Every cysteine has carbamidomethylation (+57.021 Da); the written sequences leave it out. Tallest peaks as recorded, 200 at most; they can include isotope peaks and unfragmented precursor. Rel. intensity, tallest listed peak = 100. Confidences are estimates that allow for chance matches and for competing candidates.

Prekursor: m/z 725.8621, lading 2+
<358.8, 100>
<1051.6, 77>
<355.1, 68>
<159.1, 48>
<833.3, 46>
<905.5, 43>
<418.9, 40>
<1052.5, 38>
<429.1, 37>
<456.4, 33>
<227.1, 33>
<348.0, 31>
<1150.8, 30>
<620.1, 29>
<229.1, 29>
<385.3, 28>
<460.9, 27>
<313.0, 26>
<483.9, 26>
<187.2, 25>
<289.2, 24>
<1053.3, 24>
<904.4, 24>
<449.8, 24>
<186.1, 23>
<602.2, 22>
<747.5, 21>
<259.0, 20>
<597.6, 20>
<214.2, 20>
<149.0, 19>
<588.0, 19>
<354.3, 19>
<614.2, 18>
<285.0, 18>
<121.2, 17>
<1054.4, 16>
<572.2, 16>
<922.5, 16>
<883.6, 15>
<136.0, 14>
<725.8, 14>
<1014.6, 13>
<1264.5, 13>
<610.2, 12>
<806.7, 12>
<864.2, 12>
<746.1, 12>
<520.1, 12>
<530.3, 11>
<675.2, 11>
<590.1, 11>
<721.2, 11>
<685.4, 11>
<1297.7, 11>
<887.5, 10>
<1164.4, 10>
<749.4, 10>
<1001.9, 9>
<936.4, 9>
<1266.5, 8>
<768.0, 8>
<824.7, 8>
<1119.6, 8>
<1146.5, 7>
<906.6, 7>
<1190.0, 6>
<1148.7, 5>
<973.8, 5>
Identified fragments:
a2+ 159.1
b2+ 187.2
b5-NH3+ 530.3
y5+ 675.2
y7+ 833.3
b9-H2O+ or y8-NH3+ 887.5
y8+ 904.4
b9+ 905.5
b9+ 13C 906.6
y9+ 1051.6
y9+ 13C 1052.5
a11+ 1119.6
y10+ 1150.8
y11+ 1264.5
Likeliest peptide: SVNVFASAEELER (confident, 99%)
Modifications: none
Theoretical neutral mass: 1449.7100 Da
Error: -0.2 ppm
Matched intensity: 26%
Cleavages seen: 7 of 12
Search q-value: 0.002
Neutral mass: 1449.710 Da
Stretches of unproven order: S1-V2, S7-A8, E10-R13

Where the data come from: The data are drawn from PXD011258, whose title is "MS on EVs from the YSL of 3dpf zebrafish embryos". The sample under study is from Danio rerio. The peptides come from proteins digested with trypsin. Run on LTQ Orbitrap, fragmented with HCD. Low-resolution MS/MS; allow 0.5 m/z on fragment masses.